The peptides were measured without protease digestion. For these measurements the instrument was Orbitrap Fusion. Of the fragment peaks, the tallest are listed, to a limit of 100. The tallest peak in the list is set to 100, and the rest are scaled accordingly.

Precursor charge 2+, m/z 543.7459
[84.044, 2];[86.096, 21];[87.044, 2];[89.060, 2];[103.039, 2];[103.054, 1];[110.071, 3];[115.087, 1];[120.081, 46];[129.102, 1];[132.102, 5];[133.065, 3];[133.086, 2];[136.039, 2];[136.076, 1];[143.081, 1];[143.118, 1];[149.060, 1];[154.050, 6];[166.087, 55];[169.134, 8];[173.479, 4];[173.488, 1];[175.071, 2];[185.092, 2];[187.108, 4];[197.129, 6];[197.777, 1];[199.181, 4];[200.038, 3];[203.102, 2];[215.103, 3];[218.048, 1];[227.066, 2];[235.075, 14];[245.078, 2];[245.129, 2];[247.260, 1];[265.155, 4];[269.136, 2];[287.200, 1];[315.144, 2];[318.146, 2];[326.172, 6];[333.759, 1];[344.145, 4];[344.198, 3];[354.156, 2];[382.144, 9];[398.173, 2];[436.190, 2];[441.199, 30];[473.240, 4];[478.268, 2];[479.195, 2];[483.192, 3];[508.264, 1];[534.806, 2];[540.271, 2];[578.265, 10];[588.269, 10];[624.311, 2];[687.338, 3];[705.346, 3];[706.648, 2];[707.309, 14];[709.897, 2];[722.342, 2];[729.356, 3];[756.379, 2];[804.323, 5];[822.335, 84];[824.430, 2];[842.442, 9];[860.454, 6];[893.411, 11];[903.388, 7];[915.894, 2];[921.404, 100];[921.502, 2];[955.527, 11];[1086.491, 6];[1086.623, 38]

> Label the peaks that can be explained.
166.087 = y1 +F, 265.155 = y2 +V, 705.346 = y6, 235.075 = b2 +SM[Oxidation], 382.144 = b3 +F, 479.195 = b4 +P, 578.265 = b5 +V, 707.309 = b6 +E, 822.335 = b7 +D, 921.404 = b8 +V, 687.338 = y6-H2O, 318.146 = b3-CH4SO, 804.323 = b7-H2O, 903.388 = b8-H2O, 893.411 = a8, 169.134 = internal PV-CO, 187.108 = internal DV-CO, 197.129 = internal PV, 215.103 = internal DV, 227.066 = internal ED-H2O, 245.078 = internal ED, 245.129 = internal FP, 326.172 = internal PVE, 344.145 = internal VED, 344.198 = internal FPV, 441.199 = internal PVED, 473.240 = internal FPVE, 540.271 = internal PVEDV, 84.044 = imm(E-H2O), 120.081 = imm(F)

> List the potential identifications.
1. SM[Oxidation]FPVEDVF | firm

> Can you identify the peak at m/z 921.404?
m/z 921.404 is due to b8, that is, the first 8 residues (SMFPVEDV), charge 1+.

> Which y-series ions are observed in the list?
y1, y2 and y6.

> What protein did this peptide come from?
Zinc finger protein 638 (ZNF638, Q14966), residues 261 to 269.

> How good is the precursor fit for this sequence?
Computed m/z 543.7443, giving +3.0 ppm error.